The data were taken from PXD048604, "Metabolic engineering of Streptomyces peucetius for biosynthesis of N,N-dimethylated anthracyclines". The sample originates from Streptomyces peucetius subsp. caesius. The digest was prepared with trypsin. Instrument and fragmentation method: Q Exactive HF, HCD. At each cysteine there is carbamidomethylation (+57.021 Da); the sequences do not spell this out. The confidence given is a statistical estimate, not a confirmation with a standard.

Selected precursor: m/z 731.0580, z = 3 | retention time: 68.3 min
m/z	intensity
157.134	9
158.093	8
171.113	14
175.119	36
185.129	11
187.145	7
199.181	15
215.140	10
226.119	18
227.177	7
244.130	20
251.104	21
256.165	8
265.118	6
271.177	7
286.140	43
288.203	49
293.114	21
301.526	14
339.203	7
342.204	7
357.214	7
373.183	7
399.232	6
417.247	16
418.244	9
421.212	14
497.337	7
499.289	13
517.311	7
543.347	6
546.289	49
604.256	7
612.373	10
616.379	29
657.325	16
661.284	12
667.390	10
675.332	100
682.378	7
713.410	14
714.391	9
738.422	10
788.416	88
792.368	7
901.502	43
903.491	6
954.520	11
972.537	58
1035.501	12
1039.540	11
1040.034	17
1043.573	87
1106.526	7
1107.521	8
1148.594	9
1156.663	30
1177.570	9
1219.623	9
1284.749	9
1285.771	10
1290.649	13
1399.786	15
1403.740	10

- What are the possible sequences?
  LGDYETLDKIAALIEEELR
Certainty: 99%

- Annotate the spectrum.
  y1+ +R = 175.119 | y2+ +L = 288.203 | y3+ +E = 417.247 | y4+ +E = 546.289 | y5+ +E = 675.332 | y6+ +I = 788.416 | y7+ +L = 901.502 | y8+ +A = 972.537 | y9+ +A = 1043.573 | y10+ +I = 1156.663 | y11+ +K = 1284.749 | y12+ +D = 1399.786 | y18++ = 1039.540 | b2+ +LG = 171.113 | b3+ +D = 286.140 | b9+ = 1035.501 | b10+ +I = 1148.594 | b11+ +A = 1219.623 | b12+ +A = 1290.649 | b13+ +L = 1403.740 | y1-NH3+ = 158.093 | y2-NH3+ = 271.177 | y3-H2O+ = 399.232 | y5-H2O+ = 657.325 | y8-H2O+ = 954.520 | b6-H2O+ = 661.284 | internal-IA-CO = 157.134 | internal-IA = 185.129 | internal-TL-CO = 187.145 | internal-LI-CO = 199.181 | internal-TL = 215.140 | internal-LI = 227.177 | internal-DK = 244.130 | internal-IAA = 256.165 | internal-YE-CO = 265.118 | internal-YE = 293.114 | internal-LDK = 357.214 | y18++ 13C = 1040.034

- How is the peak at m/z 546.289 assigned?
  The identity of the m/z 546.289 peak is y4+: the last 4 residues (EELR), charge 1+.

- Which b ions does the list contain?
  b2, b3, b9, b10, b11, b12 and b13.